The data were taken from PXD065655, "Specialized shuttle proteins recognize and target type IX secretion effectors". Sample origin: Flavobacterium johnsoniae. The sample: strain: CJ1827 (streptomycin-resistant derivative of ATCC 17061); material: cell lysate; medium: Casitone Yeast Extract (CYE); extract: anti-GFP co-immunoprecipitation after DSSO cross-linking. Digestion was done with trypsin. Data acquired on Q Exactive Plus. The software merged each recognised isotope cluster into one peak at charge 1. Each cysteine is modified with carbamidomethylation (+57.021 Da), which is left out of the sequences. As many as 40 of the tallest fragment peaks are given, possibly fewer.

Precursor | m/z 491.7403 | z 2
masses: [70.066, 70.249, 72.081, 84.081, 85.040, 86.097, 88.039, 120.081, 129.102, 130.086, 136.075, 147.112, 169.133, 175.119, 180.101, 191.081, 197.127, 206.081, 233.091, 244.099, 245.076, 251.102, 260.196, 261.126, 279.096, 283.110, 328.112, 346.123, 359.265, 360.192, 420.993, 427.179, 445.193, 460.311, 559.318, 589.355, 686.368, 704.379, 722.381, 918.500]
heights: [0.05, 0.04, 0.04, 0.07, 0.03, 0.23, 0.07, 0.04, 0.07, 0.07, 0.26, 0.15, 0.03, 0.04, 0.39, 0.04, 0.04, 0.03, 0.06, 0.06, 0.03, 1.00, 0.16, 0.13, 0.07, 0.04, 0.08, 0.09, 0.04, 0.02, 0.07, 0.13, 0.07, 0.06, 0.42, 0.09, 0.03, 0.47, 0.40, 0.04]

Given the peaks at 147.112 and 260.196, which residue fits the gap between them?
They sit 113.084 apart, and that matches leucine or isoleucine (L/I) (residue mass 113.084).

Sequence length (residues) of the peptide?
Peptide length = 8 residues.

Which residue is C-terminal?
K, that is, lysine.

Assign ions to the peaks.
147.112 y1 +K; 260.196 y2 +I; 359.265 y3 +V; 460.311 y4 +T; 589.355 y5 +E; 704.379 y6 +D; 279.096 b2 +DY; 129.102 y1-H2O; 130.086 y1-NH3; 686.368 y6-H2O; 88.039 a1; 251.102 a2; 245.076 int(DE); 328.112 int(DET-H2O); 346.123 int(DET); 445.193 int(DETV); 72.081 V immonium; 84.081 K-NH3 immonium; 86.097 L/I immonium; 136.075 Y immonium

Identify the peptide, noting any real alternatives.
DYDETVIK
Match confidence: 99%

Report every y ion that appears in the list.
y1, y2, y3, y4, y5 and y6.